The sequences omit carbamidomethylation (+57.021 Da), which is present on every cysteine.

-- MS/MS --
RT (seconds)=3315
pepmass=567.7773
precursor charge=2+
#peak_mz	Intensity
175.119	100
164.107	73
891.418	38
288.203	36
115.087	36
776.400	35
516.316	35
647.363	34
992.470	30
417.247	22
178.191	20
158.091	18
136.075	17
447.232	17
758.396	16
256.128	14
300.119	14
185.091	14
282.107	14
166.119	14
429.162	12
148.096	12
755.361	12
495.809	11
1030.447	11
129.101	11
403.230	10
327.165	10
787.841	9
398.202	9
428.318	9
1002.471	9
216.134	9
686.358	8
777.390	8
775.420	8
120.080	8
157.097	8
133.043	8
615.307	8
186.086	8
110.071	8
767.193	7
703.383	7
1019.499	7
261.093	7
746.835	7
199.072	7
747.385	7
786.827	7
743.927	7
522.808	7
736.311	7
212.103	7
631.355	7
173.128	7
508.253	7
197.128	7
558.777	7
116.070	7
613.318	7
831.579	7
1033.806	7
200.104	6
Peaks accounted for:
| m/z | ion |
|---|---|
| 175.119 | y1+ |
| 891.418 | y7+ |
| 288.203 | y2+ |
| 115.087 | a1+ |
| 776.400 | y6+ |
| 516.316 | y4+ |
| 647.363 | y5+ |
| 992.470 | y8+ |
| 417.247 | y3+ |
| 158.091 | y1-NH3+ |
| 758.396 | y6-H2O+ |
| 216.134 | a2+ |
| 261.093 | int EM |
| 558.777 | parent-H2O++ |
Sequence: (me2)-NTDEMVELR
Chance of being right: 90%
Molecular formula: C46H79N13O18S | Calculated mass: 1133.5387 Da | Error: +1.2 ppm | Organism: Mus musculus | Observed mass: 1133.540 Da | Residues whose order the peaks leave open: none

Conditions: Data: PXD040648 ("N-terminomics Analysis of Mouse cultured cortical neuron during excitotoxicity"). Material from Mus musculus was analysed. The sample: strain: C57BL/6; material: primary cortical neurons (embryonic, 7 days in vitro); medium: neurobasal medium with B27; extract: N-terminal peptide enrichment (TAILS); fraction: fraction 1. The protease used was trypsin. Fragment spectra were generated by HCD and measured on LTQ Orbitrap.